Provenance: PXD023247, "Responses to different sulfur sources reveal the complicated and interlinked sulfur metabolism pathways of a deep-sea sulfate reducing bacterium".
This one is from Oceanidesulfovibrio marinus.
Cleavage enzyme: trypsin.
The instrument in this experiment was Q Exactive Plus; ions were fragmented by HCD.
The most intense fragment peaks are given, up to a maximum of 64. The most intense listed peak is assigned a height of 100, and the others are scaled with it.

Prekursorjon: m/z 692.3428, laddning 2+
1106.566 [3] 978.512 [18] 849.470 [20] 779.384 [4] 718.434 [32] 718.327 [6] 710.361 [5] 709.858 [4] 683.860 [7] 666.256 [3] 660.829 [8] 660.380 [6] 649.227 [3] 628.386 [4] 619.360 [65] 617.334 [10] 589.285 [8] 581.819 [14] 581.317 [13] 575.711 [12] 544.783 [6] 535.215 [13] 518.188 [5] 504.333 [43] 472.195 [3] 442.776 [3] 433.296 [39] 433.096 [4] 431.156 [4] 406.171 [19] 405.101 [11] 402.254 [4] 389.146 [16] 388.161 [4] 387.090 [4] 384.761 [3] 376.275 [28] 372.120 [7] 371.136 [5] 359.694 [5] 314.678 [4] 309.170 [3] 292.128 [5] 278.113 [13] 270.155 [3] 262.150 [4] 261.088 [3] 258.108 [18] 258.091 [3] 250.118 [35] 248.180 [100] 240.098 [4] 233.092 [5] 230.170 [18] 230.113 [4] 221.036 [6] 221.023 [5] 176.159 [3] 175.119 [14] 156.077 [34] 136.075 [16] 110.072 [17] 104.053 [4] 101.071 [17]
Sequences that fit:
1. NYQEMVDAGK[TMT6plex] 99%
Calculated mass: 1382.6703 Da
Precursor error: +0.5 ppm
Bond coverage: 8 of 9
Order taken from the database: N1-Y2
Marked peaks:
* 101.071 = Q immonium
* 104.053 = M immonium
* 136.075 = Y immonium
* 230.113 = int. QE-CO
* 230.170 = tag ion
* 240.098 = int. QE-H2O
* 250.118 = a2
* 258.108 = int. QE
* 261.088 = b2-NH3
* 278.113 = b2
* 292.128 = int. YQ
* 376.275 = y1
* 388.161 = b3-H2O
* 389.146 = b3-NH3
* 406.171 = b3
* 433.296 = y2
* 504.333 = y3
* 518.188 = b4-NH3
* 535.215 = b4
* 544.783 = y8-H2O++
* 619.360 = y4
* 649.227 = b5-NH3
* 666.256 = b5
* 718.434 = y5
* 849.470 = y6
* 978.512 = y7
* 1106.566 = y8